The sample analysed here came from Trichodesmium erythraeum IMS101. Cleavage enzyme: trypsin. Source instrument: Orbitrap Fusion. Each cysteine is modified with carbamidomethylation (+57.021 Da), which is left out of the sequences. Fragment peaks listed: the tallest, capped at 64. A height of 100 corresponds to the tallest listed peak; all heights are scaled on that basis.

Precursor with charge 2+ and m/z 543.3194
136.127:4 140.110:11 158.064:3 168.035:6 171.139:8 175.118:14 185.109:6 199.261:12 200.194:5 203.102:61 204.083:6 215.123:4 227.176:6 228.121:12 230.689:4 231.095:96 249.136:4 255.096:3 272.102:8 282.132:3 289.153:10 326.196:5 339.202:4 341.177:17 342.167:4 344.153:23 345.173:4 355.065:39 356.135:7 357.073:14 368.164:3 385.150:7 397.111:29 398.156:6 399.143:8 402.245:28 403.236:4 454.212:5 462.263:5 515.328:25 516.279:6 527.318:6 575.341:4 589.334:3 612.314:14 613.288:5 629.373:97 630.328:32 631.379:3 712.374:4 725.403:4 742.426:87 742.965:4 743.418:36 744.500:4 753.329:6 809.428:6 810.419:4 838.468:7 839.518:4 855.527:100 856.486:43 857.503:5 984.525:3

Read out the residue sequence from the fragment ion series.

With a charge of 2+, the precursor at m/z 543.3194 amounts to 1084.624 Da as a neutral molecule.

Start at 19.018 (water plus a proton) and follow the y series from the C-terminus:
y1 175.118: +156.100 = R
y2 289.153: +114.035 = N
y3 402.245: +113.092 = L/I
y4 515.328: +113.083 = L/I
y5 629.373: +114.045 = N
y7 855.527: +226.154 = perhaps L/I + L/I
Interval from the last y ion to the full peptide (MH+): 230.10 = a mass that would fit E + T, or M + V

Putting the steps together: [gap 230.10][gap 226.154]NLLNR. This is not a full sequence. Leu and Ile weigh the same, so both are written L.

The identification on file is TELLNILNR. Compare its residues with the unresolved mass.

230.10 Da is TE, whose residues add up to 230.090.
226.154 Da is LL, whose residues add up to 226.168.
Calculated mass 1084.624 Da; observed 1084.624 Da.

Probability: 0.99
Ions assigned:
| m/z | ion |
|---|---|
| 175.12 | y1 |
| 289.15 | y2 |
| 402.25 | y3 |
| 515.33 | y4 |
| 629.37 | y5 |
| 855.53 | y7 |
| 231.10 | b2 |
| 725.40 | y6-NH3 |
| 203.10 | a2 |
| 227.18 | internal LL |